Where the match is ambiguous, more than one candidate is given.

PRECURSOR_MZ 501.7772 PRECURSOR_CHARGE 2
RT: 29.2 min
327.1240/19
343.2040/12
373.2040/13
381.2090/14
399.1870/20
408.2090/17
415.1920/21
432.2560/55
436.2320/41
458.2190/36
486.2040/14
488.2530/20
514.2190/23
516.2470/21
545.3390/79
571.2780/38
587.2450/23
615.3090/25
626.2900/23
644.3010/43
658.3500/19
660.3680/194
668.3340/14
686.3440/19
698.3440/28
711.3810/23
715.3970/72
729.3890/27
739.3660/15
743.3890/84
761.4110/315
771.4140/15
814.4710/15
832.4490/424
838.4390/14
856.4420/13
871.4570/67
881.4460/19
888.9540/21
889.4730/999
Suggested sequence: LGATDLWVK, 0.99
Mods: none
Molecular formula: C47H75N11O13
Monoisotopic mass: 1001.5546 Da
Precursor mass error: -14.7 ppm
Share of listed intensity explained: 78%
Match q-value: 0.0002
Source protein: Urease (PDIGIT_LOCUS12426, A0A9W4XPV4)
Observed mass: 1001.540 Da
Assignments: y6^2 at 381.2090; y7-NH3^2 at 408.2090; internal DLW at 415.1920; y3 at 432.2560; y8-H2O^2 at 436.2320; b5 at 458.2190; y4 at 545.3390; y5 at 660.3680; b7-H2O at 739.3660; y6 at 761.4110; y7 at 832.4490; b8-H2O at 838.4390; b8 at 856.4420; y8-H2O at 871.4570; y8 at 889.4730

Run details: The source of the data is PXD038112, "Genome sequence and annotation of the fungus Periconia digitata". Organism of origin: Periconia digitata. Sample details: strain: Y3 (CNCM I-4278); material: mycelium. The digesting enzyme was trypsin. Instrument = timsTOF Pro.